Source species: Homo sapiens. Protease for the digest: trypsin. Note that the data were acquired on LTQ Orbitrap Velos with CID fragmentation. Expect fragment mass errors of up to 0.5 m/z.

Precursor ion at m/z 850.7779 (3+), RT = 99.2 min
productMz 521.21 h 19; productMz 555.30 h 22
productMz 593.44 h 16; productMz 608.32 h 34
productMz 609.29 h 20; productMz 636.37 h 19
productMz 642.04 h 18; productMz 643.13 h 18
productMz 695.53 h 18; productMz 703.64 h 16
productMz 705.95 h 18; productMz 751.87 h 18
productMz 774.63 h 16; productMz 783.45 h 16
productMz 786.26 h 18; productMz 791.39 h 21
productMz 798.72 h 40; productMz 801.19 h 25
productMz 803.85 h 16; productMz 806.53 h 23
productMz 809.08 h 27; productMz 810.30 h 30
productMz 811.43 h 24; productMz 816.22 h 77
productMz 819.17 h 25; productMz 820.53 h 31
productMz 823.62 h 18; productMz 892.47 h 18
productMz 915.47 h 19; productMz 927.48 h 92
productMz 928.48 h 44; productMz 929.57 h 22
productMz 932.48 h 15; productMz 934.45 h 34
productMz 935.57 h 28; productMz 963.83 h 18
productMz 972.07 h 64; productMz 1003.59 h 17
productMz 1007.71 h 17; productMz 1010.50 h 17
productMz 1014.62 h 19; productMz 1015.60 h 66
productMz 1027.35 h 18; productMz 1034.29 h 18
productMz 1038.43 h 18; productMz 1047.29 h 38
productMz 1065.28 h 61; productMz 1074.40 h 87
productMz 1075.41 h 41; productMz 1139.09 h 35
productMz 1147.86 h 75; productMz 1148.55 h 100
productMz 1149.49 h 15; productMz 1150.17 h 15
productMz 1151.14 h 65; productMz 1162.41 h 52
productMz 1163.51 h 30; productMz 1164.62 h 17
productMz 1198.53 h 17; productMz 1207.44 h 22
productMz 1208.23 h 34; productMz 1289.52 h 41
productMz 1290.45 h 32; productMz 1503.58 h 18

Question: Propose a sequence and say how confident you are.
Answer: K[+8.0142]LGDVSPTQIDVSQFGSFK[+8.0142]EDTK[+8.0142] (very high, 99%)

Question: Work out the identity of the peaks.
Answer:
ion	m/z
b5	521.21
b6	608.32
y5 or y11-H2O++	636.37
y6	783.45
b8	806.53
y14++	809.08
y8	927.48
y8 isotope	928.48
b9	934.45
y17++	972.07
y18++	1015.60
y19++	1065.28
y9	1074.40
y9 isotope	1075.41
b21-H2O++	1139.09
b21++	1148.55
y21++	1151.14
b11	1162.41
b11 isotope	1163.51
b22++ or y22-H2O++	1198.53
y22++	1207.44
y11	1289.52
y11 isotope	1290.45
y13	1503.58

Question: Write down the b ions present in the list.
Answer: b5, b6, b8, b9, b11 and b21.

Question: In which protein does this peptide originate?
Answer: Microtubule-associated protein 1B (MAP1B, P46821), residues 1496 to 1518.

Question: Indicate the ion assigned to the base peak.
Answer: m/z: 1148.55 | Ion: b21++ | Description: the first 21 residues (KLGDVSPTQIDVSQFGSFKED), charge 2+

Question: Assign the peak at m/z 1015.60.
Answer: The signal at m/z 1015.60 corresponds to y18++, namely the last 18 residues (SPTQIDVSQFGSFKEDTK), charge 2+.